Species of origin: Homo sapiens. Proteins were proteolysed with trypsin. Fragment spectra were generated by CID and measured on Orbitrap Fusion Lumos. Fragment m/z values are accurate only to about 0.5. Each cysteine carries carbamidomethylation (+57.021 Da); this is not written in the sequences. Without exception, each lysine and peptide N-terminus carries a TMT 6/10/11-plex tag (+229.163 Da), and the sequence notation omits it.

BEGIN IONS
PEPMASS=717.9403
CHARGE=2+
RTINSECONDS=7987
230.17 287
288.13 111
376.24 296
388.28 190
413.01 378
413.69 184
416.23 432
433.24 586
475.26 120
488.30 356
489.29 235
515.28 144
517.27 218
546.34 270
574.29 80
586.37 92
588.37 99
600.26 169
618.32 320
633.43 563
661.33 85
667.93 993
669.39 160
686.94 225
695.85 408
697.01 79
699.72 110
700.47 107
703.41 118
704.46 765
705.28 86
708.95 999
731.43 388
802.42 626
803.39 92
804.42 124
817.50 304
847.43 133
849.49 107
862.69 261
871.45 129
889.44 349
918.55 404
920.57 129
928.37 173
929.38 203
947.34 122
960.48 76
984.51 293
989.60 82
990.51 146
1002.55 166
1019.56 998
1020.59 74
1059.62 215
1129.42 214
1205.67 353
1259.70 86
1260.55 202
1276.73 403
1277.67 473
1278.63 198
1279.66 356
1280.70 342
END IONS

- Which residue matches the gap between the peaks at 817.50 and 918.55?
  Here the gap is 101.05, a match for threonine (T) with its residue mass of 101.05.

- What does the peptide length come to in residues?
  9 amino acid residues.

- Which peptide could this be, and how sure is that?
  WTTLASIGK (0.99)

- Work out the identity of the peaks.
  376.24: y1; 388.28: a1; 416.23: b1; 433.24: y2; 517.27: b2; 546.34: y3; 600.26: b3-H2O; 618.32: b3; 633.43: y4; 703.41: a4; 704.46: y5; 705.28: y5 13C; 708.95: precursor-H2O(2+); 731.43: b4; 802.42: b5; 803.39: b5 13C; 817.50: y6; 871.45: b6-H2O; 889.44: b6; 918.55: y7; 984.51: b7-H2O; 1002.55: b7; 1019.56: y8; 1020.59: y8 13C; 1059.62: b8

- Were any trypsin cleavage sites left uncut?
  Missed sites: 0.

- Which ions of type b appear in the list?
  b1, b2, b3, b4, b5, b6, b7 and b8.